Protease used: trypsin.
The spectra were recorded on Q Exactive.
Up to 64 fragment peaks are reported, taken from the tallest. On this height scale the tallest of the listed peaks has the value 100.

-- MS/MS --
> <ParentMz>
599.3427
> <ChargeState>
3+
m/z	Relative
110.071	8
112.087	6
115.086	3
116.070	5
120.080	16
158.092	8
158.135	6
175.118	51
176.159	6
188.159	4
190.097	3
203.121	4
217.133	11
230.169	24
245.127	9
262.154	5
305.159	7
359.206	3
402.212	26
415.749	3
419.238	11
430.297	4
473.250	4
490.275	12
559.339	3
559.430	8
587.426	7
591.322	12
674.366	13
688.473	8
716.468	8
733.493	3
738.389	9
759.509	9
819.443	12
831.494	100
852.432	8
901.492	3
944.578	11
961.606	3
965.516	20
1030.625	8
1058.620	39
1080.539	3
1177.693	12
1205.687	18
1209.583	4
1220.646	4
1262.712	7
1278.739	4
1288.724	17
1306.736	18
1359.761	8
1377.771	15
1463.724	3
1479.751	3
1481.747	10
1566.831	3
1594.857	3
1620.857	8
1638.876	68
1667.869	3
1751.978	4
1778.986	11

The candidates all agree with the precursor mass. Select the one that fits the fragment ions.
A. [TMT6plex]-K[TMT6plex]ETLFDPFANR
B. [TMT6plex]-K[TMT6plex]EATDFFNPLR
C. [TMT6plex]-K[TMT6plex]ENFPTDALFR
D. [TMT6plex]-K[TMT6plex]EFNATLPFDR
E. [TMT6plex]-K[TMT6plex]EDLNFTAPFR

E.

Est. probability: 0.99
Ion assignments:
112.087  immonium R-NH3
120.080  immonium F
158.092  y1-NH3+
175.118  y1+
217.133  internal PF-CO
230.169  cleaved tag
245.127  internal PF
305.159  y2-NH3+
402.212  y3-NH3+
419.238  y3+
473.250  y4-NH3+
490.275  y4+
559.430  a1+
587.426  b1+
591.322  y5+
688.473  a2+
716.468  b2+
738.389  y6+
831.494  b3+
852.432  y7+
944.578  b4+
965.516  y8+
1030.625  a5+
1058.620  b5+
1080.539  y9+
1177.693  a6+
1205.687  b6+
1209.583  y10+
1278.739  a7+
1288.724  b7-H2O+
1306.736  b7+
1359.761  b8-H2O+
1377.771  b8+